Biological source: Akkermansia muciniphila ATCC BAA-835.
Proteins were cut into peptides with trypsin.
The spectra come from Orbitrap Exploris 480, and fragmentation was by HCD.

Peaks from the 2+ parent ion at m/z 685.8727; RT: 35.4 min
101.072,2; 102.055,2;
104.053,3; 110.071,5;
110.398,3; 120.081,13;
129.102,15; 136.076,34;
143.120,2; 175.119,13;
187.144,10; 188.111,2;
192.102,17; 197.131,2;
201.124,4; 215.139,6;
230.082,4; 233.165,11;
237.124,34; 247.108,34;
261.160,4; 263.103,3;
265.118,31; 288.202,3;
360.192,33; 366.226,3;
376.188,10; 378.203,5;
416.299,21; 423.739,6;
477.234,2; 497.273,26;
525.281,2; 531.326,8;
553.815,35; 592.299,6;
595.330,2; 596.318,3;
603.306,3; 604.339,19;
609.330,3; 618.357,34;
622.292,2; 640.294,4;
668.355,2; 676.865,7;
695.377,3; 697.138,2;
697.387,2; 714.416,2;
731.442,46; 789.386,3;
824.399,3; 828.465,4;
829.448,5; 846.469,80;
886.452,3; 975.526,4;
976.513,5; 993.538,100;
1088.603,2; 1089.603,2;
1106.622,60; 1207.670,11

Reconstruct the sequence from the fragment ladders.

For the precursor at m/z 685.8727 in charge state 2+, the neutral mass is 1369.731 Da.

y series | from C-terminus | start H2O + H+ (19.018):
y1 175.119: +156.101 = R
y2 288.202: +113.083 = L/I
y3 416.299: +128.097 = K
y4 531.326: +115.027 = D
y5 618.357: +87.031 = S
y6 731.442: +113.085 = L/I
y7 846.469: +115.027 = D
y8 993.538: +147.069 = F
y9 1106.622: +113.084 = L/I
y10 1207.670: +101.048 = T
What remains between the final y ion and the whole peptide (MH+)? 163.07 = Y

Beginning at a proton (1.007), read the b ions from the N-terminus:
b2 265.118: +264.111 = maybe T + Y; order not shown
b3 378.203: +113.085 = L/I
b5 640.294: +262.091 = maybe D + F, or M + M; order not shown

Peptide: YTLFDLSDKLR | calculated mass: 1369.724 Da. These steps cannot tell L from I.

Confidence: almost certain, 99%
Peak assignments:
| m/z | ion |
|---|---|
| 120.081 | F immonium |
| 136.076 | Y immonium |
| 175.119 | y1 |
| 187.144 | int. TL-CO |
| 197.131 | int. TL-H2O |
| 201.124 | int. LS |
| 215.139 | int. TL |
| 233.165 | int. LF-CO |
| 237.124 | a2 |
| 247.108 | b2-H2O |
| 261.160 | int. LF |
| 263.103 | int. FD |
| 265.118 | b2 |
| 288.202 | y2 |
| 360.192 | b3-H2O |
| 366.226 | y6++ |
| 376.188 | int. LFD |
| 378.203 | b3 |
| 416.299 | y3 |
| 423.739 | y7++ |
| 477.234 | int. TLFD |
| 497.273 | y8++ |
| 531.326 | y4 |
| 553.815 | y9++ |
| 595.330 | y10-H2O++ |
| 604.339 | y10++ |
| 618.357 | y5 |
| 622.292 | b5-H2O |
| 640.294 | b5 |
| 676.865 | precursor-H2O++ |
| 714.416 | y6-NH3 |
| 731.442 | y6 |
| 828.465 | y7-H2O |
| 829.448 | y7-NH3 |
| 846.469 | y7 |
| 975.526 | y8-H2O |
| 976.513 | y8-NH3 |
| 993.538 | y8 |
| 1088.603 | y9-H2O |
| 1089.603 | y9-NH3 |
| 1106.622 | y9 |
| 1207.670 | y10 |